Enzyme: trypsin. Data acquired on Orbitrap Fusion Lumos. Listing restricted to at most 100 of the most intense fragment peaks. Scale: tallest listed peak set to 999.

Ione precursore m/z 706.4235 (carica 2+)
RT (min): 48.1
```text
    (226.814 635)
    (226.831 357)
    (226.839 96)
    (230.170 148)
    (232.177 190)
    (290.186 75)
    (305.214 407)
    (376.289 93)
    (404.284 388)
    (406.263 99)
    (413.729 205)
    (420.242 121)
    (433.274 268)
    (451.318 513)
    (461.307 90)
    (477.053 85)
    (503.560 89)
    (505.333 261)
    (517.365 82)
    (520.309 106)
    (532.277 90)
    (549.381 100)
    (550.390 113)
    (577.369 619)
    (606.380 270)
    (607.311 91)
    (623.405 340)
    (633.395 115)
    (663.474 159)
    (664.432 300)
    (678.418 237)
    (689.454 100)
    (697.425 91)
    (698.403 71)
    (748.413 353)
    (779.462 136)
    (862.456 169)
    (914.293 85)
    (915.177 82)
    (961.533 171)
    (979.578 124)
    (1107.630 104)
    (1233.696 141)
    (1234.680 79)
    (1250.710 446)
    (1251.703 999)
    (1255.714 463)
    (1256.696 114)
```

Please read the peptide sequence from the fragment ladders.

Given a precursor m/z of 706.4235 and a charge of 2+, the neutral mass equals 1410.832 Da.

y series, read from the C-terminus, beginning at water plus a proton (19.018):
y1 451.318: +432.300 = K(+304.21)
y2 550.390: +99.072 = V
y3 664.432: +114.042 = N
y4 779.462: +115.030 = D
y6 979.578: +200.116 = a mass that would fit L/I + S, or T + V
Between the last y ion and the whole peptide (MH+): 432.26 = Q with the terminal +304.21

The b series goes from the N-terminus, and its starting value is a proton (1.007):
b1 433.274: +432.267 = Q with the terminal +304.21
b2 520.309: +87.035 = S
b3 633.395: +113.086 = L/I
b4 748.413: +115.018 = D
b5 862.456: +114.043 = N
b6 961.533: +99.077 = V
Taking water and the last b ion from MH+ leaves 432.30 = K(+304.21)

With a calculated mass of 1410.833 Da, [+304.2071]-QSLDNVK[+304.2071] is the matched peptide. The mass differences alone cannot distinguish L from I.

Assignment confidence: 99%
Ions assigned: 451.318 [y1], 550.390 [y2], 664.432 [y3], 779.462 [y4], 979.578 [y6], 433.274 [b1], 520.309 [b2], 633.395 [b3], 748.413 [b4], 862.456 [b5], 961.533 [b6], 697.425 [p-18^2], 305.214 [tag ion]